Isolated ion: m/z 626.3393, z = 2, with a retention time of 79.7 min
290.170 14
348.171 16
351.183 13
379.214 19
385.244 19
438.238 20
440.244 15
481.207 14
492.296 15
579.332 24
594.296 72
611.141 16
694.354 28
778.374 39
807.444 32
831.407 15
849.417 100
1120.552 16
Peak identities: y3 290.17, b3-H2O 348.17, y4-H2O 385.24, b4 481.21, b5 594.30, b7 778.37, b8-H2O 831.41, b8 849.42, b11 1120.55
ID: HLDDLPSALSAL - 0.99
Explained intensity: 63%
Neutral mass: 1250.664 Da
Residues the ladder does not order: H1-D4, P6-S7, S10-A11

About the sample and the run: The biological material was derived from Camelus dromedarius. Conditions of this sample: run type: fraction series; material: supraoptic nucleus; setting: winter; extract: aqueous 2,5-dihydroxybenzoic acid extract, C18 HPLC fraction. The experiment did not involve protease digestion of the sample. Mass spectrometer: impact HD.